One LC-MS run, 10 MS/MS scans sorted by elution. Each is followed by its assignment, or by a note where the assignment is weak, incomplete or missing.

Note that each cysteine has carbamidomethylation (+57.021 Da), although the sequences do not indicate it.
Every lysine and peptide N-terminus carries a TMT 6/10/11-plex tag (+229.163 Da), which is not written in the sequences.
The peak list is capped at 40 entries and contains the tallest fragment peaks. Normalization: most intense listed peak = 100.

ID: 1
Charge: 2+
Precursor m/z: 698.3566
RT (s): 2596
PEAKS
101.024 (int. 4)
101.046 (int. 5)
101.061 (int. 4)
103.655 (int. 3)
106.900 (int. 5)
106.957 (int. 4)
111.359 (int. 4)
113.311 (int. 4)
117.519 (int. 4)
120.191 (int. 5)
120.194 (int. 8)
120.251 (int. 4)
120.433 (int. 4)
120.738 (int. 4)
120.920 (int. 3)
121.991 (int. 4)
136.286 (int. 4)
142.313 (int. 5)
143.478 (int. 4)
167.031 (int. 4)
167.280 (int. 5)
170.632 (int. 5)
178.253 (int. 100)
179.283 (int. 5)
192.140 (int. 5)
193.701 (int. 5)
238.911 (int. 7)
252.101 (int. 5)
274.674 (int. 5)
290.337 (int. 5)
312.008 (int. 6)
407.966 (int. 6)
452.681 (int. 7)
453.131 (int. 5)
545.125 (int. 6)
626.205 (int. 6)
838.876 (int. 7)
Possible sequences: no confident match

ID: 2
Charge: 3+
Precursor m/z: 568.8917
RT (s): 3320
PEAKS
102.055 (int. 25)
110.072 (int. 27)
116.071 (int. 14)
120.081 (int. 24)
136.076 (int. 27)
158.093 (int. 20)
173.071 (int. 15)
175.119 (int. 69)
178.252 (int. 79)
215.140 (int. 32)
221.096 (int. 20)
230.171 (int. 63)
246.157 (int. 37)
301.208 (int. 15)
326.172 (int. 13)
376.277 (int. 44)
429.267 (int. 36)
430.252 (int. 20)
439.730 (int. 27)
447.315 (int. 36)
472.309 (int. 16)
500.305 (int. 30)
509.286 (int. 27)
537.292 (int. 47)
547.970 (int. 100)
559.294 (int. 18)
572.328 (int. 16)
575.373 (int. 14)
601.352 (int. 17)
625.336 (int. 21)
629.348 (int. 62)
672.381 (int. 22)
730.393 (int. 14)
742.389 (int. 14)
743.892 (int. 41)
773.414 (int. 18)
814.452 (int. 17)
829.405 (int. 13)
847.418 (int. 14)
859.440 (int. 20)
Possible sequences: unidentified

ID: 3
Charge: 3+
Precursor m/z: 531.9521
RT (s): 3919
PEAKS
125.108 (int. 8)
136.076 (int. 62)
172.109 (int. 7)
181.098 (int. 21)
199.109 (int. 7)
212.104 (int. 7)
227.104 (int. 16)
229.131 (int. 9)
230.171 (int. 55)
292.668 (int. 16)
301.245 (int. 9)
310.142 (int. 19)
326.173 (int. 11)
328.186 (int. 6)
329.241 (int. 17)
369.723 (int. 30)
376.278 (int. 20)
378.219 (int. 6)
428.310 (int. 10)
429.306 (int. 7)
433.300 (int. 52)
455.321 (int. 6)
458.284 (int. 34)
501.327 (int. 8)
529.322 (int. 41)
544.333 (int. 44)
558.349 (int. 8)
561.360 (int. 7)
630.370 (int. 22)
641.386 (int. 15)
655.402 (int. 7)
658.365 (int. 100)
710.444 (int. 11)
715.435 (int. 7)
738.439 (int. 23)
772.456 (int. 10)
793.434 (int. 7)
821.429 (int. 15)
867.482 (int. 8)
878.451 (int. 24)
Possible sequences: unknown

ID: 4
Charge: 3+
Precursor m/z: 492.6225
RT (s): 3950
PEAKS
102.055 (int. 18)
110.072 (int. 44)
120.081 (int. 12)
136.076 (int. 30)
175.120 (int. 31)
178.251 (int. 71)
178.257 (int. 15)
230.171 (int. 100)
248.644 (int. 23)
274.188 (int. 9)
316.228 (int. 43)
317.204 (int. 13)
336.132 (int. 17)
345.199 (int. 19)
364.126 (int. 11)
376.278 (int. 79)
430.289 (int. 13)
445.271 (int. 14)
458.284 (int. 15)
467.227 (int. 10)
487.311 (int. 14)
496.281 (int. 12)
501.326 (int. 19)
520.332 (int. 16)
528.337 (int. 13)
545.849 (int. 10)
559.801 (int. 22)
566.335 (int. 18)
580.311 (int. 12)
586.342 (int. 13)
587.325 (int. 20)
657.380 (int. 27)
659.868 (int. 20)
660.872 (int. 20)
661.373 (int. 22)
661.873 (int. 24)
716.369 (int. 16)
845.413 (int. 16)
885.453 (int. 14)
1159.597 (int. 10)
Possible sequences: {"DLEEEVRK": "fairly high"}
Fragment assignments: immonium E at 102.06, whole tag at 230.17, y3++ at 316.23, a1 at 317.20, b1 at 345.20, y1 at 376.28, a2 at 430.29, y5++ at 445.27, b2 at 458.28, y7++ at 566.34, b3 at 587.33, b4 at 716.37, b5 at 845.41

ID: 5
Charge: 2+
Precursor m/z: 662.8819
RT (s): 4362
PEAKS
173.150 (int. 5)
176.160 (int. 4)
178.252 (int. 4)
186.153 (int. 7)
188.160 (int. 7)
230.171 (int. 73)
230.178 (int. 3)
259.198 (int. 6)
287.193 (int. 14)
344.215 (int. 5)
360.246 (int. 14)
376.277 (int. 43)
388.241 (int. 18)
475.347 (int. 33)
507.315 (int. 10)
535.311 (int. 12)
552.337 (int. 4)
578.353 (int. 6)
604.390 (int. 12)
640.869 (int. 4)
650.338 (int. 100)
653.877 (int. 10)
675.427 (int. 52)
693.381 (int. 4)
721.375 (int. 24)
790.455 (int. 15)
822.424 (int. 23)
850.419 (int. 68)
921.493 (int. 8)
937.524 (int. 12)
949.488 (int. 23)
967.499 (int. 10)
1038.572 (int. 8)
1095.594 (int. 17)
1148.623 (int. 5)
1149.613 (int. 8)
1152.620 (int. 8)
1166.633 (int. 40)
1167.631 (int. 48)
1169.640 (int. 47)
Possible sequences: {"TFNEEVK": "very low"}
Fragment assignments: whole tag at 230.17, y1 at 376.28, y2 at 475.35, y3 at 604.39, parent-H2O++ at 653.88, a4 at 693.38, b4 at 721.38, a5 at 822.42, b5 at 850.42, a6 at 921.49, b6 at 949.49

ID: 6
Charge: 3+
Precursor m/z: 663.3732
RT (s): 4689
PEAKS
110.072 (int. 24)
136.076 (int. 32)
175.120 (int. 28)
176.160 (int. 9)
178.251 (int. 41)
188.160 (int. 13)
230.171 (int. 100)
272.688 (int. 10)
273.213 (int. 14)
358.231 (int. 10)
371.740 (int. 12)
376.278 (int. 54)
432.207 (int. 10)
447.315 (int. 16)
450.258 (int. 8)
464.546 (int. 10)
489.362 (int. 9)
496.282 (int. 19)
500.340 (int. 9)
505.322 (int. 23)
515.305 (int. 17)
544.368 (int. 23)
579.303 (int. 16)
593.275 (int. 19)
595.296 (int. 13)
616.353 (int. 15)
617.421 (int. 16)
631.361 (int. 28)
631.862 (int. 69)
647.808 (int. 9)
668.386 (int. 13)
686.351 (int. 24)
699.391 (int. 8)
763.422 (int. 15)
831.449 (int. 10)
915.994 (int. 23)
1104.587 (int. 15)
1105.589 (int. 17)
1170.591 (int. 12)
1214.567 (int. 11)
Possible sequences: {"VENLVEDVEDAVAK": "low"}
Fragment assignments: whole tag at 230.17, y1 at 376.28, y2 at 447.32, y4 at 617.42, b4-NH3 at 668.39

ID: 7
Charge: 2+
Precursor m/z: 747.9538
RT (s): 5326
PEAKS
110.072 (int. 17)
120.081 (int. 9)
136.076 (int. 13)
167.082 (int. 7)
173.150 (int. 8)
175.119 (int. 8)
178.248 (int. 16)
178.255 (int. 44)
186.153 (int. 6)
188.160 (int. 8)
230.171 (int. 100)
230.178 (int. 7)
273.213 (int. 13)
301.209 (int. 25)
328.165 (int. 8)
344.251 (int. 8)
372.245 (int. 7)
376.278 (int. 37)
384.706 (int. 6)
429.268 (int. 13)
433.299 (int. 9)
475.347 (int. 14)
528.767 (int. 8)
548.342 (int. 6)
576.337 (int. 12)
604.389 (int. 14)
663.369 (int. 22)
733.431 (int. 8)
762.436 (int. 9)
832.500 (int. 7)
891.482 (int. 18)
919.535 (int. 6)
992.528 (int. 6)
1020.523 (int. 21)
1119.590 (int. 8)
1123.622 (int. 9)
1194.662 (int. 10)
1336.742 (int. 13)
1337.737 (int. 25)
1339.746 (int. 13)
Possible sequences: {"YTVGLIADGK": "very low"}
Fragment assignments: immonium Y at 136.08, whole tag at 230.17, y1 at 376.28, y2 at 433.30
Probable co-eluting peptide: AAGFSVEEVK [z=2] - b2 at 372.25, b3 at 429.27, y2 at 475.35, b4 at 576.34, y3 at 604.39, b5 at 663.37, y4 at 733.43, b6 at 762.44, y5 at 832.50, b7 at 891.48, y6 at 919.54, b8 at 1020.52, b9 at 1119.59, y8 at 1123.62, y9 at 1194.66

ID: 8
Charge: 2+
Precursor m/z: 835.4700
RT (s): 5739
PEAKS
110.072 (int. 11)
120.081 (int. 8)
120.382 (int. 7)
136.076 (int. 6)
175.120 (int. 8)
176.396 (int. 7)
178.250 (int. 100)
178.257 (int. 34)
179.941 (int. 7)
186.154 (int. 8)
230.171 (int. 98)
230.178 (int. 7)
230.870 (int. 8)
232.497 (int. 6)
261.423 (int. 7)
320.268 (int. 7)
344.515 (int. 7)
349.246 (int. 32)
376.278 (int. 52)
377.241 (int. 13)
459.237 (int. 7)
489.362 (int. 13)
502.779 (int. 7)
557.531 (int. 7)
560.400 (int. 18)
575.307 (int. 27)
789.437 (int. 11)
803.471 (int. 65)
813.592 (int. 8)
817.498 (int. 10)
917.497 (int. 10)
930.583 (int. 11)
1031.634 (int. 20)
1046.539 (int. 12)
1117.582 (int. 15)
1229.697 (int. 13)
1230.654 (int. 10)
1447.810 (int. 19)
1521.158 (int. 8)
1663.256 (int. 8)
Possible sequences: {"FM(ox)DTLQEALK": "fairly high"}
Fragment assignments: immonium F at 120.08, whole tag at 230.17, a1 at 349.25, y1 at 376.28, b1 at 377.24, y2 at 489.36, y3 at 560.40, b3-CH4SO at 575.31, b5-CH4SO at 789.44, parent-CH4SO++ at 803.47, y5 at 817.50, b6-CH4SO at 917.50, y6 at 930.58, y7 at 1031.63, b7-CH4SO at 1046.54, b8-CH4SO at 1117.58, y9-CH4SO at 1229.70, b9-CH4SO at 1230.65

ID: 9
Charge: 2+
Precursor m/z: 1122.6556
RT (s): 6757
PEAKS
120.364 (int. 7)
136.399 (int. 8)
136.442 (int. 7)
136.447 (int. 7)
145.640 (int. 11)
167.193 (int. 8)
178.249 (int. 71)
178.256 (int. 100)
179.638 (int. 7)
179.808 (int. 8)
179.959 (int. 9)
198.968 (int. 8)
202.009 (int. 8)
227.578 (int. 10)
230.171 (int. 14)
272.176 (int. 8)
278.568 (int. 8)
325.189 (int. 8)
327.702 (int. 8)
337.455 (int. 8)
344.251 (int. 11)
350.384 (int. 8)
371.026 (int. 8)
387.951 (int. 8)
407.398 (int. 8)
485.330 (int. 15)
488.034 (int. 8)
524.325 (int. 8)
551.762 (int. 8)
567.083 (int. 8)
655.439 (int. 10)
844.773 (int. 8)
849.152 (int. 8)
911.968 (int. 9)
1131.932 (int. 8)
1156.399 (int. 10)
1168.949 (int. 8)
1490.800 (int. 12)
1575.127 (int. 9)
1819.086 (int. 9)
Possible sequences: unidentified

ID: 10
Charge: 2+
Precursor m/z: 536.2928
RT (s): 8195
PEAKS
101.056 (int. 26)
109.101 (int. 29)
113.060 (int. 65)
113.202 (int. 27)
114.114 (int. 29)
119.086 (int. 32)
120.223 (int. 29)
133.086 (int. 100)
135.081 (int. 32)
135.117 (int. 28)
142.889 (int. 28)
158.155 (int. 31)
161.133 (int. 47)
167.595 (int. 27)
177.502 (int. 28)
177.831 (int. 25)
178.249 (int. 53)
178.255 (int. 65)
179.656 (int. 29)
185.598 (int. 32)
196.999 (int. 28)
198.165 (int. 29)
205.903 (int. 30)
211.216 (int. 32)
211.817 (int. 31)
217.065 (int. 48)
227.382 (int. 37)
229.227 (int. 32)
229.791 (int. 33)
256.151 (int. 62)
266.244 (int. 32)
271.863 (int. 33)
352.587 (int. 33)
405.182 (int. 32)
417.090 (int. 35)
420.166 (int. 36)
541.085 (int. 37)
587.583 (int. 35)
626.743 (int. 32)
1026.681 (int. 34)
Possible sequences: unknown

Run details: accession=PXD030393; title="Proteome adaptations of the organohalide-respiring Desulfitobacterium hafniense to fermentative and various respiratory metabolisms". Source species: Desulfitobacterium hafniense DCB-2. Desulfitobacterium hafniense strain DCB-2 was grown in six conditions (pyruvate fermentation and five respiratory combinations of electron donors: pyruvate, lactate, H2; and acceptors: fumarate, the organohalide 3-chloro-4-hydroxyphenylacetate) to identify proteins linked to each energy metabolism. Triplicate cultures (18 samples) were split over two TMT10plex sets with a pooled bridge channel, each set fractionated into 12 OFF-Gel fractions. The peptides come from proteins digested with trypsin. Note that the data were acquired on Orbitrap Fusion Lumos with HCD fragmentation.